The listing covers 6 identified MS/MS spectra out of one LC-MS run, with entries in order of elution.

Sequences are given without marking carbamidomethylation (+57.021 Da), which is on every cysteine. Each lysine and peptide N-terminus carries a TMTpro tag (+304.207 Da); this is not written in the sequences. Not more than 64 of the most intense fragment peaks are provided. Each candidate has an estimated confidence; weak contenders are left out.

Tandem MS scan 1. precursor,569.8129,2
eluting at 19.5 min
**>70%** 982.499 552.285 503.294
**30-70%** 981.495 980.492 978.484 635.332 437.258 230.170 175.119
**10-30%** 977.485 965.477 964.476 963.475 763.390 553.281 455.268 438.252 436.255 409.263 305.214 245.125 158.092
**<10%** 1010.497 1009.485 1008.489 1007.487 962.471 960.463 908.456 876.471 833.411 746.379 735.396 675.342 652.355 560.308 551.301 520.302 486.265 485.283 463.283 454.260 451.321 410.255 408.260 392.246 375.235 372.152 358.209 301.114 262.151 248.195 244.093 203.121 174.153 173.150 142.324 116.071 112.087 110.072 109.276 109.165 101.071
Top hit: SAGDQLSR selected as M+1
P(correct): 99%
Competing matches: none
Modifications: only the fixed ones; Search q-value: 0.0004; Residues the ladder does not order: none
Matched peaks: 503.294: y4+, 175.119: y1+, 635.332: b4+, 305.214: intact tag, 763.390: b5+, 245.125: y2-NH3+, 158.092: y1-NH3+, 485.283: y4-H2O+, 112.087: imm R-NH3, 392.246: b1+, 486.265: y4-NH3+, 101.071: imm Q, 463.283: b2+, 520.302: b3+, 560.308: precursor-H2O++, 746.379: y7+, 876.471: b6+, 262.151: y2+, 375.235: y3+, 301.114: internal GDQ, 244.093: internal AGD, 372.152: internal AGDQ, 735.396: a5+, 675.342: y6+, 358.209: y3-NH3+

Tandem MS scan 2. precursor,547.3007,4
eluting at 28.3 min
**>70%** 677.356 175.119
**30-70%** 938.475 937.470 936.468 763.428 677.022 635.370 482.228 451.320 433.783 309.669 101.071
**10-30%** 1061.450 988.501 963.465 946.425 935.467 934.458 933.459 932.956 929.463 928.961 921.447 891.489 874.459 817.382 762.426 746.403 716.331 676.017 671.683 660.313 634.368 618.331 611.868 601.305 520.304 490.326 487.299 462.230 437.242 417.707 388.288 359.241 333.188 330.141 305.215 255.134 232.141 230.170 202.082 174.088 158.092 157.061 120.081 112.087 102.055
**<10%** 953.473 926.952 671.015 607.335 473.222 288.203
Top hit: KEIQDETDRETGR selected as M+1
P(correct): 99%
Competing matches: none
Modifications: only the fixed ones; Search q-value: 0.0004; Residues the ladder does not order: K1-E2, Q4-D5, T7-D8
Matched peaks: 175.119: y1+, 482.228: y8++, 309.669: y5++, 101.071: imm Q, 433.783: b2++, 333.188: y3+, 417.707: y7++, 462.230: y4+, 112.087: imm R-NH3, 618.331: y5+, 305.215: intact tag, 611.868: b5++, 158.092: y1-NH3+, 601.305: y5-NH3+, 660.313: y11++, 102.055: imm E, 490.326: b3++, 1061.450: y9-NH3+, 716.331: y6-NH3+, 946.425: y8-NH3+, 817.382: y7-NH3+, 232.141: y2+, 473.222: y8-H2O++

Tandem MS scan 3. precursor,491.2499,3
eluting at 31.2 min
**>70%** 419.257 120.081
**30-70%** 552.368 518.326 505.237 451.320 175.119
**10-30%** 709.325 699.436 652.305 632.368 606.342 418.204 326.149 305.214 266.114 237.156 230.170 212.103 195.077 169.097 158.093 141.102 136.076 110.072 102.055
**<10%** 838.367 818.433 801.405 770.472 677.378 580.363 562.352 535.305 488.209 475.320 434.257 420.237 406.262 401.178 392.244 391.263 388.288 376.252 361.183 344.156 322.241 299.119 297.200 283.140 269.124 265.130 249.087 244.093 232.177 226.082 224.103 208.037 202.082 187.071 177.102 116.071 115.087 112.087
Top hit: NVNEGFSGGER selected as M+2
P(correct): 99%
Competing matches: none
Modifications: only the fixed ones; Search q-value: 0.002; Residues the ladder does not order: G9-E10
Matched peaks: 120.081: imm F, 419.257: b1+, 505.237: y5+, 175.119: y1+, 518.326: b2+, 305.214: intact tag, 418.204: y4+, 102.055: imm E, 632.368: b3+, 709.325: y7+, 158.093: y1-NH3+, 652.305: y6+, 391.263: a1+, 187.071: internal EG, 801.405: b5-NH3+, 401.178: y4-NH3+, 112.087: imm R-NH3, 244.093: internal NE, 226.082: internal NE-H2O, 818.433: b5+, 488.209: y5-NH3+, 344.156: y3-NH3+, 361.183: y3+, 838.367: y8+, 202.082: internal SGG

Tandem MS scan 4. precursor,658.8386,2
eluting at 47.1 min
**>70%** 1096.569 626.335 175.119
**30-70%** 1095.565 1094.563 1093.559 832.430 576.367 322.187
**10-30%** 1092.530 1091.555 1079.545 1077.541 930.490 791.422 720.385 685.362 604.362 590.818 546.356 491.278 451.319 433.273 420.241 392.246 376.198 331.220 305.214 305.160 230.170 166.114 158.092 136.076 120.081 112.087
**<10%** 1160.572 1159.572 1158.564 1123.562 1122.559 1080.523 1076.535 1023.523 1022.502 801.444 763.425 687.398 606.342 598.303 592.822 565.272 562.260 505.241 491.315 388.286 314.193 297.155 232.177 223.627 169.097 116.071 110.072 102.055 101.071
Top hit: DAIM(ox)NEFR selected as M+1
P(correct): 99%
Competing matches: none
Modifications: oxidation on M4; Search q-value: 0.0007; Residues the ladder does not order: N5-E6
Matched peaks: 626.335: precursor-CH4SO++, 175.119: y1+, 832.430: y7-CH4SO+, 322.187: y2+, 576.367: a3+, 604.362: b3+, 420.241: b1+, 491.278: b2+, 392.246: a1+, 120.081: imm F, 158.092: y1-NH3+, 305.214: intact tag, 112.087: imm R-NH3, 930.490: b6-CH4SO+, 305.160: y2-NH3+, 102.055: imm E, 687.398: b4-CH4SO+, 565.272: y4+, 801.444: b5-CH4SO+

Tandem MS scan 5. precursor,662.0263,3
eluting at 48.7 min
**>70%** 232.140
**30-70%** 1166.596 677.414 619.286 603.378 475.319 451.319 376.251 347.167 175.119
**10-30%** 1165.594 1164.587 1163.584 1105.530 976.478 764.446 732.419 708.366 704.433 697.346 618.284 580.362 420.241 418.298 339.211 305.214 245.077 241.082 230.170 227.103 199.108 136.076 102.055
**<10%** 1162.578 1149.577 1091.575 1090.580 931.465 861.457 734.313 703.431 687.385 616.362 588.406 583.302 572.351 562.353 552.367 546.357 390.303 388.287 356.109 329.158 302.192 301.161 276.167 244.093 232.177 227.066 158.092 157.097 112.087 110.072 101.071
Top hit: AVQEEDELSPEK selected as M+2
P(correct): 99%
Competing matches: none
Modifications: only the fixed ones; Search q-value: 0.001; Residues the ladder does not order: D6-E7
Matched peaks: 451.319: y1+, 475.319: b2+, 677.414: y3+, 603.378: b3+, 376.251: b1+, 102.055: imm E, 305.214: intact tag, 580.362: y2+, 732.419: b4+, 339.211: y3++, 1105.530: b7+, 764.446: y4+, 861.457: b5+, 101.071: imm Q, 562.353: y2-H2O+

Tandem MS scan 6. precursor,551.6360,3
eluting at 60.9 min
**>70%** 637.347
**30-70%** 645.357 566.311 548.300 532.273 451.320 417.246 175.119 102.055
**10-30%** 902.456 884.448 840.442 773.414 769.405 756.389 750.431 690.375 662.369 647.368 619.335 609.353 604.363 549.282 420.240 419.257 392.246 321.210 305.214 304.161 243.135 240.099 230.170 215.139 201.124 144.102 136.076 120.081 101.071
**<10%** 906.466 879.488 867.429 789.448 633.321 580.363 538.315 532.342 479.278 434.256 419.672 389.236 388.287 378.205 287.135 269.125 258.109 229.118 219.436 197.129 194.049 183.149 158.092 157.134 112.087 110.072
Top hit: SSSALEQLDIER selected as M+1
P(correct): 99%
Competing matches: none
Modifications: only the fixed ones; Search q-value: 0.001; Residues the ladder does not order: none
Matched peaks: 637.347: b4+, 175.119: y1+, 566.311: b3+, 417.246: y3+, 102.055: imm E, 548.300: b3-H2O+, 532.273: y4+, 645.357: y5+, 750.431: b5+, 773.414: y6+, 609.353: a4+, 902.456: y7+, 305.214: intact tag, 304.161: y2+, 201.124: internal LD-CO, 756.389: y6-NH3+, 240.099: internal EQ-H2O, 215.139: internal LE-CO, 619.335: b4-H2O+, 392.246: b1+, 884.448: y7-H2O+, 243.135: internal LE, 101.071: imm Q, 158.092: y1-NH3+, 538.315: a3+, 479.278: b2+, 258.109: internal EQ, 287.135: y2-NH3+, 229.118: internal LD, 378.205: y6-H2O++, 112.087: imm R-NH3

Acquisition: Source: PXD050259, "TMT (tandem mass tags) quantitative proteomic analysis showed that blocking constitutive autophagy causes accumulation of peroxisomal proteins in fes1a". Sample from Arabidopsis thaliana. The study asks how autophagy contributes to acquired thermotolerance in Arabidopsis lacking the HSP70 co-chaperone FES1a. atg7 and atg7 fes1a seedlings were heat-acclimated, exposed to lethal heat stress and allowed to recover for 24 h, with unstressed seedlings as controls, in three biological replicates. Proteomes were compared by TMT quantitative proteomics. Experimental condition: material: seedlings; medium: MS solid medium. Digestion enzyme: trypsin. Acquisition details: instrument Q Exactive HF, fragmentation HCD.